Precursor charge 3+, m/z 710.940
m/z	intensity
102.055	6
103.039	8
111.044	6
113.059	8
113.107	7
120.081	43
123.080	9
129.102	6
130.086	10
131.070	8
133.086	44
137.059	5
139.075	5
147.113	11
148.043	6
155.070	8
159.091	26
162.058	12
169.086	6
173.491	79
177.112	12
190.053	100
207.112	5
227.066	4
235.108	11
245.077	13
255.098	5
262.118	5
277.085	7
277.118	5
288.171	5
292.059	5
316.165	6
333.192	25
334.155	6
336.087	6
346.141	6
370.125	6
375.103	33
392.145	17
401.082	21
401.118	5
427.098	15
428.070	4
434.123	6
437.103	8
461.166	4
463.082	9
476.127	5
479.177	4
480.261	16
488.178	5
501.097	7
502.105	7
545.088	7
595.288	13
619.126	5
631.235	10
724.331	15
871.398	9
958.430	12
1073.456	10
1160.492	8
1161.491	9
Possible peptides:
#1 [+42.0106]-M[+15.9949]EDFNM[+15.9949]ESDSFEDFWK: very high, 99%
Mods: acetylation on the N-terminus, oxidation on M1 and oxidation on M6; Chemical formula: C93H123N19O35S2; Calculated monoisotopic mass: 2129.7870 Da; Intensity explained: 48%; Bond coverage: 11 of 15; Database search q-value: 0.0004; Organism: Homo sapiens; Neutral mass: 2129.798 Da; Residues the ladder does not order: E2-D3, F4-E7
Peak assignments:
102.055	6	immonium E
103.039	8	?
111.044	6	?
113.059	8	?
113.107	7	?
120.081	43	immonium F
123.080	9	?
129.102	6	y1-H2O
130.086	10	y1-NH3
131.070	8	?
133.086	44	?
137.059	5	?
139.075	5	?
147.113	11	y1
148.043	6	?
155.070	8	?
159.091	26	immonium W
162.058	12	a1
169.086	6	?
173.491	79	?
177.112	12	?
190.053	100	b1
207.112	5	?
227.066	4	?
235.108	11	?
245.077	13	?
255.098	5	b2-CH4SO
262.118	5	?
277.085	7	?
277.118	5	?
288.171	5	?
292.059	5	?
316.165	6	y2-NH3
333.192	25	y2
334.155	6	?
336.087	6	?
346.141	6	?
370.125	6	b3-CH4SO
375.103	33	?
392.145	17	int. EDF
401.082	21	?
401.118	5	?
427.098	15	?
428.070	4	?
434.123	6	b3
437.103	8	?
461.166	4	?
463.082	9	?
476.127	5	?
479.177	4	int. DSFE
480.261	16	y3
488.178	5	?
501.097	7	?
502.105	7	?
545.088	7	?
595.288	13	y4
619.126	5	?
631.235	10	b5-CH4SO
724.331	15	y5
871.398	9	y6
958.430	12	y7
1073.456	10	y8
1160.492	8	y9
1161.491	9	y9 isotope

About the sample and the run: Proteolysis: trypsin. For these measurements the instrument was Orbitrap Fusion and fragmentation was done by HCD.